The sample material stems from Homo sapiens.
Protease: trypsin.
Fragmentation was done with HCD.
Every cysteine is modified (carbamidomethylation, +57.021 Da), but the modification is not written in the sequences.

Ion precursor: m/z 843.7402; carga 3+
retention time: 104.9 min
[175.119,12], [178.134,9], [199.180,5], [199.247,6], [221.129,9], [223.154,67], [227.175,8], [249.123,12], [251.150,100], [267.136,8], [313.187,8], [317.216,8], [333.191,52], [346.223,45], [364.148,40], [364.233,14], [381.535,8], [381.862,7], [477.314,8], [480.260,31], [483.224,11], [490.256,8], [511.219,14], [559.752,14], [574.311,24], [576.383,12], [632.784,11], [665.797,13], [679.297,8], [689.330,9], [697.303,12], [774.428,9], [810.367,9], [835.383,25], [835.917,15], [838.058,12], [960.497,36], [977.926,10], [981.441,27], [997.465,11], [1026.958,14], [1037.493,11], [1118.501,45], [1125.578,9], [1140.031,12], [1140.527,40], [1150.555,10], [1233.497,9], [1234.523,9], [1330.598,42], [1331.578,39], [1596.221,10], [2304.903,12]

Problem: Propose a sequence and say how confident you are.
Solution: HLILVVNYSCPN[Deamidated]HYEDYVHR (0.99)

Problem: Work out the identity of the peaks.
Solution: y1 175.119, LI-CO internal 199.180, a2 223.154, LI internal 227.175, b2 251.150, VVN internal 313.187, b3-H2O 346.223, b3 364.233, b4 477.314, y8++ 559.752, y4 574.311, b5 576.383, y10++ 665.797, y5 689.330, precursor-NH3+++ 838.058, y7 981.441, y16++ 1026.958, y8 1118.501, y18++ 1140.031, y10 1330.598

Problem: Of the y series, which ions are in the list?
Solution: y1, y4, y5, y7, y8, y10, y16 and y18.

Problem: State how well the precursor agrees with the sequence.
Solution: The deviation from the calculated m/z of 843.7375 is +3.2 ppm.

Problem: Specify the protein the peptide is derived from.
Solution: Probable ATP-dependent RNA helicase DDX46 (DDX46, Q7L014), residues 687 to 706.